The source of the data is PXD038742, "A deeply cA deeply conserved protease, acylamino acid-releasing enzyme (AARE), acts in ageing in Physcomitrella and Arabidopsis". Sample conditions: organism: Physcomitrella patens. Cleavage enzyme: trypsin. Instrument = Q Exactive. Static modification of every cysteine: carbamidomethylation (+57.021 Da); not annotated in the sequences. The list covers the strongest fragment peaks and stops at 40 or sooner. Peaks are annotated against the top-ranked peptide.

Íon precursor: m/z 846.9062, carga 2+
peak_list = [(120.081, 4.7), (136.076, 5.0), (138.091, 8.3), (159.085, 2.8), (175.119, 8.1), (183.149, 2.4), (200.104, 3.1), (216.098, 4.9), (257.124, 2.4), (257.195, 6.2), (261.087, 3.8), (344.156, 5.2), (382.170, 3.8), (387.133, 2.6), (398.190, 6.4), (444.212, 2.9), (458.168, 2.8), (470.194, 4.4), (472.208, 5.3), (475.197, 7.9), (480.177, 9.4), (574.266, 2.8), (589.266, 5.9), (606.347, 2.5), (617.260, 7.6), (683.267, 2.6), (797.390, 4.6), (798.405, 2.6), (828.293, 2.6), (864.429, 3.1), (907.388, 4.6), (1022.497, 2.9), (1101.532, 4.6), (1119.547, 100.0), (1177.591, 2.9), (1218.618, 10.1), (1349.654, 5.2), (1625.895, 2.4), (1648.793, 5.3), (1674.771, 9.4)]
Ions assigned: 175.119 -> y1 +R; 864.429 -> y8; 1022.497 -> y10 +SA; 1119.547 -> y11 +P; 1218.618 -> y12 +V; 1349.654 -> y13 +M; 216.098 -> b3 +SGA; 344.156 -> b4 +Q; 475.197 -> b5 +M; 574.266 -> b6 +V; 1101.532 -> y11-H2O; 458.168 -> b5-NH3; 200.104 -> AQ internal; 257.124 -> GAQ internal
Plausible peptides:
1. SGAQMVPSASIAASMER, probability 90%
Modifications: none | Explained intensity: 57% | Backbone bonds with an ion: 7 of 16 | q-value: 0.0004 | Precursor neutral mass: 1691.798 Da